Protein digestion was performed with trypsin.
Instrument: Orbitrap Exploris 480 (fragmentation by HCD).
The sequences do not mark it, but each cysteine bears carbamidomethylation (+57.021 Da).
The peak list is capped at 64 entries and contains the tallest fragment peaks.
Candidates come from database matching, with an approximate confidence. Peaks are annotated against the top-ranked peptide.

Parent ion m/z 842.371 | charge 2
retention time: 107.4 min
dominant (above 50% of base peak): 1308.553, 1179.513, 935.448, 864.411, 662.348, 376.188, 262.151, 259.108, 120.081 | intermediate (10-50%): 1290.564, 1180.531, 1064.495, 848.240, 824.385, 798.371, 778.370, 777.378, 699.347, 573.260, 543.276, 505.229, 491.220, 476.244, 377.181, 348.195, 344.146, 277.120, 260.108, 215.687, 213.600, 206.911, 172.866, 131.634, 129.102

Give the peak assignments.
* 262.151 = y2
* 377.181 = y3
* 476.244 = y4
* 662.348 = y6
* 777.378 = y7
* 864.411 = y8
* 935.448 = y9
* 1064.495 = y10
* 1179.513 = y11
* 1308.553 = y12
* 277.120 = b2
* 376.188 = b3
* 505.229 = b4
* 1290.564 = y12-H2O
* 259.108 = b2-H2O
* 348.195 = a3
* 344.146 = internal VED
* 120.081 = imm F

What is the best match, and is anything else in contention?
  (+42.01)-SFVEDEASDSVVDSR 99%

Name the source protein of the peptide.
Nucleophosmin/nucleoplasmin, 3 (npm3, Q5BLA5), residues 2 to 16.

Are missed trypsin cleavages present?
No missed sites.

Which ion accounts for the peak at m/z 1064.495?
m/z 1064.495 corresponds to y10, i.e. the last 10 residues (EASDSVVDSR), charge 1+.

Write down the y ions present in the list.
y2, y3, y4, y6, y7, y8, y9, y10, y11 and y12.